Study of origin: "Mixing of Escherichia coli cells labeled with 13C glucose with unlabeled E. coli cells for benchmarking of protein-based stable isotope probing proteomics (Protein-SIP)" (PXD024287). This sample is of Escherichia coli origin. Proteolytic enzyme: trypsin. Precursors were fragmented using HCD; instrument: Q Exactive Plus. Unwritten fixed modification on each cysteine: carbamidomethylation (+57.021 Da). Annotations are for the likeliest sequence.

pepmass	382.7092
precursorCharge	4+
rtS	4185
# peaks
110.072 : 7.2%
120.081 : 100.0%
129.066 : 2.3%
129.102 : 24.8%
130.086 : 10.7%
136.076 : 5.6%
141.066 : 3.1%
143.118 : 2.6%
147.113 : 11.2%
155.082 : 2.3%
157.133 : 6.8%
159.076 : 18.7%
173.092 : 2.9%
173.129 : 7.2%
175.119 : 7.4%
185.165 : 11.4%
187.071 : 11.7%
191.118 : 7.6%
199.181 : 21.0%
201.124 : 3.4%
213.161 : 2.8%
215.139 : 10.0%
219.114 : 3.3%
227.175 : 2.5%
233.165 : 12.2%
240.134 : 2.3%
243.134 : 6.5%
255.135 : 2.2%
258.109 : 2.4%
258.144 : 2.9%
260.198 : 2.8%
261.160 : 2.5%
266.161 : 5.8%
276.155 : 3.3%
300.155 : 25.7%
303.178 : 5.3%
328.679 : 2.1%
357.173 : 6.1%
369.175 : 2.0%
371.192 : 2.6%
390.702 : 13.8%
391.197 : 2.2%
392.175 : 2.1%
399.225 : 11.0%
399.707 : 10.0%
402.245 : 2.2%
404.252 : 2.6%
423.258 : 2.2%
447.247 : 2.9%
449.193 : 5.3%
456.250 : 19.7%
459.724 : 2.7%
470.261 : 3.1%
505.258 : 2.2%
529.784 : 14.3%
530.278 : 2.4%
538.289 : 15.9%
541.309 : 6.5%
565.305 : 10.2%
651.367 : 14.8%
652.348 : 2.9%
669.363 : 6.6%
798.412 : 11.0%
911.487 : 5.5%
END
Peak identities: 147.11: y1, 276.16: y2, 404.25: y3, 541.31: y4, 669.36: y5, 798.41: y6, 399.71: y6++, 911.49: y7, 456.25: y7++, 529.78: y8++, 565.31: y9++, 187.07: b2, 300.16: b3, 399.23: b4, 470.26: b5, 129.10: y1-H2O, 130.09: y1-NH3, 258.14: y2-H2O, 651.37: y5-H2O, 652.35: y5-NH3, 390.70: y6-H2O++, 391.20: y6-NH3++, 447.25: y7-H2O++, 159.08: a2, 185.17: internal-LV-CO, 191.12: internal-AF-CO, 213.16: internal-LV, 215.14: internal-LE-CO, 219.11: internal-AF, 233.17: internal-FL-CO, 243.13: internal-LE, 258.11: internal-EQ, 261.16: internal-FL, 266.16: internal-HK, 371.19: internal-LEQ, 110.07: imm(H), 120.08: imm(F)
Proposed peptides:
  DALVAFLEQHKEK	99%
Modified residues: none
Molecular formula: C69H110N18O21
Calculated monoisotopic mass: 1526.8093 Da
Precursor mass error: -1.0 ppm
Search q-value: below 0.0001
Protein: Histidine--tRNA ligase (hisS, P60908)
Location: 179-191
Taxon: Escherichia coli